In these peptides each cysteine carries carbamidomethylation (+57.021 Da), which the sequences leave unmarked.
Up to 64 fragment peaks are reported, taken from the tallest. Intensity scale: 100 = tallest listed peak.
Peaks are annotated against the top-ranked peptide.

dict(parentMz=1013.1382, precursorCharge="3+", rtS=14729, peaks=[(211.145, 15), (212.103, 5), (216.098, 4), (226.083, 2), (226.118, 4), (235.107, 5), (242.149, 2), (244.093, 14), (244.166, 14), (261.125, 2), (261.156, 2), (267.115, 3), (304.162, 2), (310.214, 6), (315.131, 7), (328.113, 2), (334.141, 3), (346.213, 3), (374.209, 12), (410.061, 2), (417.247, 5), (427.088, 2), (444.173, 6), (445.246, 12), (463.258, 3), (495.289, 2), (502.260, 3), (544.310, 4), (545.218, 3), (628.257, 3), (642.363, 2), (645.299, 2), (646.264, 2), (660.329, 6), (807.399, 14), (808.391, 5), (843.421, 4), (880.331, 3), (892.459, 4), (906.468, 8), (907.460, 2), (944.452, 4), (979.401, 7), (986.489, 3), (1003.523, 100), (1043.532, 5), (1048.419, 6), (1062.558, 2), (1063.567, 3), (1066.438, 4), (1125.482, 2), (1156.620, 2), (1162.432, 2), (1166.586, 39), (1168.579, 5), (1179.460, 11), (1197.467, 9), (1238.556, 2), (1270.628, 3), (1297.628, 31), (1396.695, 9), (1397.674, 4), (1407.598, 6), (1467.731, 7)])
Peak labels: internal PL = 211.145; a2 = 216.098; b2-H2O = 226.083; internal YA = 235.107; b2 = 244.093; internal YP = 261.125; y2 = 304.162; b3 = 315.131; internal SM[Oxidation]V = 334.141; internal PLY = 374.209; y3 = 417.247; b4 = 444.173; internal PLYA = 445.246; y8^2 = 502.260; internal PLYAV = 544.310; b5 = 545.218; b6-H2O = 628.257; b6 = 646.264; y5 = 660.329; y6 = 807.399; b8 = 880.331; y7 = 906.468; b9 = 979.401; y16^2 = 986.489; y8 = 1003.523; b10-H2O = 1048.419; b10 = 1066.438; y9 = 1166.586; b11-H2O = 1179.460; b11 = 1197.467; y10 = 1297.628; y11 = 1396.695; y24^2 = 1397.674; b13 = 1407.598; y12 = 1467.731
Proposed peptide: NEAETTSM[Oxidation]VSMPLYAVMYPVFNELER
Certainty: 99%
Modified residues: oxidation on M8
Elemental formula: C133H205N31O44S3
Error: +0.3 ppm
Matched intensity: 79%
Backbone bonds with an ion: 20 of 25
Residues the ladder does not order: N1-E2, S7-M8, P12-L13, N22-E23, E25-R26

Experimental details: The origin of the sample is Homo sapiens. Recorded for this sample: material: cell line; strain: HEYA8. The digesting enzyme was trypsin. Frag. method: HCD.